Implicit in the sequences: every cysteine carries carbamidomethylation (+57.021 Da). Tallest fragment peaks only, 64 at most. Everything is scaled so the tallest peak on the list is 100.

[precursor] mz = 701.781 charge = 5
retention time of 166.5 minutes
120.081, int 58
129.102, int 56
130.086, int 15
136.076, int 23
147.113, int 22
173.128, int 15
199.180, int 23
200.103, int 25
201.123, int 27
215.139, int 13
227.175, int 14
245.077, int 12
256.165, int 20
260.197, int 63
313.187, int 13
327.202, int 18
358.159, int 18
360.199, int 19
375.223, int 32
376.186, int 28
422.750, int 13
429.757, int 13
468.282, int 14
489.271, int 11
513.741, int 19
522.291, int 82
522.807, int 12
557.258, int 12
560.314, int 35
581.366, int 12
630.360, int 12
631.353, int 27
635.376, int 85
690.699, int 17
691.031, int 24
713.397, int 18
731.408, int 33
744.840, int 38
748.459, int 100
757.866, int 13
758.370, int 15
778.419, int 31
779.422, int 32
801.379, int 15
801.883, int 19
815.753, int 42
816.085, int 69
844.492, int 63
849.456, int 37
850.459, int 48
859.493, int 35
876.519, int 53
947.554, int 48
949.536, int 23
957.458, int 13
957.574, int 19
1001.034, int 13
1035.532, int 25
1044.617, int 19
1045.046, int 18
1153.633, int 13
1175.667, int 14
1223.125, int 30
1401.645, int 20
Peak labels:
ion	m/z
y1 +K	147.11
y2 +L	260.20
y3 +D	375.22
y4 +F	522.29
y5 +I	635.38
y6 +L	748.46
y7 +Q	876.52
y8 +A	947.55
y10 +DL	1175.67
b6	630.36
b7 +T	731.41
b8 +L	844.49
b8^2	422.75
b9 +I	957.57
b10 +S	1044.62
b10^2	522.81
b18^2	1001.03
b22^2	1223.13
b22^3	815.75
y1-H2O	129.10
y1-NH3	130.09
y7-NH3	859.49
y7-H2O^2	429.76
b7-H2O	713.40
internal-VT-CO	173.13
internal-LI-CO	199.18
internal-AQ	200.10
internal-VT	201.12
internal-TL	215.14
internal-LI	227.18
internal-ED	245.08
internal-LAQ	313.19
internal-IED	358.16
internal-IFD	376.19
internal-PGVTL	468.28
internal-LIFD	489.27
internal-PGVTLI	581.37
imm(F)	120.08
imm(Y)	136.08
b22^3 13C	816.09
Candidate peptides:
  FTKPGVTLISPPPHHDIYSIEDLAQLIFDLK: 0.99
Calculated monoisotopic mass: 3503.8704 Da; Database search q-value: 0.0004; Measured neutral mass: 3503.869 Da; Stretches of unproven order: F1-V6, P11-Y18, S19-E21
Probably co-isolated: AAIAIEELGANVVAFASLANR, charge 3, m/z 700.72; its peaks: b3 256.17, b4 327.20, y3 360.20, y5 560.31, y6 631.35, y7 778.42, y8 849.46

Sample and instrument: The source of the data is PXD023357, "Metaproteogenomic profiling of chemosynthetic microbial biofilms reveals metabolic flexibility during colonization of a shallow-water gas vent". Sample details: organism: microbial mat metagenome (Epsilon- and Gammaproteobacteria); material: filamentous microbial biofilm; setting: shallow-water marine gas vent, about 3 m depth; extract: total protein, Laemmli buffer and urea, in-gel trypsin digest; method: label-free nanoLC-MS/MS, C18, Q Exactive HF, data-dependent acquisition. The sample was digested using trypsin.